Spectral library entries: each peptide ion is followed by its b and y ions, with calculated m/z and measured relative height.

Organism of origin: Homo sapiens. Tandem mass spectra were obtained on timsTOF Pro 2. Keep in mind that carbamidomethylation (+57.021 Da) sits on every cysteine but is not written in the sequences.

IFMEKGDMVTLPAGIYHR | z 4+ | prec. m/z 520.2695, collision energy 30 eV
407.2219(46) (y7++)
475.2412(43) (y3+)
588.3253(30) (y4+)
633.3171(27) (b11++)
645.3467(44) (y5+)
649.3378(27) (b5+)
716.3839(38) (y6+)
717.3620(41) (b13++)
813.4366(100) (y7+)
821.3862(15) (b7+)
909.4555(33) (y16++)
926.5207(22) (y8+)
952.4267(18) (b8+)
1027.5684(27) (y9+)
1051.4951(17) (b9+)

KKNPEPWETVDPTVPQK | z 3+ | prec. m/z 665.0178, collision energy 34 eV
335.2001(68) (y6++)
372.2242(82) (y3+)
442.2478(23) (y8++)
471.2926(46) (y4+)
505.2587(66) (b8++)
555.7825(56) (b9++)
597.3355(28) (b5+)
605.3168(59) (b10++)
662.8303(100) (b11++)
669.3930(28) (y6+)
694.3882(30) (b6+)
698.8590(29) (y12++)
784.4199(47) (y7+)
811.4147(50) (b14++)
880.4676(39) (b7+)
883.4883(42) (y8+)
984.5360(24) (y9+)
1009.5101(41) (b8+)
1110.5579(29) (b9+)
1113.5786(58) (y10+)
1209.6262(28) (b10+)
1324.6532(7) (b11+)

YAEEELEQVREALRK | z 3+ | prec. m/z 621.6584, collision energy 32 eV
235.1077(34) (b2+)
364.1503(31) (b3+)
386.7430(39) (y6++)
436.2773(24) (y7++)
487.3351(30) (y4+)
493.1929(29) (b4+)
500.3065(100) (y8++)
564.8278(49) (y9++)
621.3699(46) (y10++)
622.2355(21) (b5+)
624.2988(27) (b10++)
685.8912(44) (y11++)
750.4125(31) (y12++)
780.8807(45) (b13++)
814.9338(60) (y13++)
850.4523(31) (y14++)
871.5472(39) (y7+)

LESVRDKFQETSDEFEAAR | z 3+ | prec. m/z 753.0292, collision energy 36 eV
446.2358(65) (y4+)
552.2958(74) (b9++)
585.3355(100) (b5+)
593.3042(69) (y5+)
616.8171(89) (b10++)
667.3409(96) (b11++)
768.3704(62) (b13++)
828.4574(33) (b7+)
837.3737(61) (y7+)
924.4058(58) (y8+)
975.5258(66) (b8+)
1007.9769(50) (y17++)
1025.4534(50) (y9+)
1103.5844(53) (b9+)
1154.4960(34) (y10+)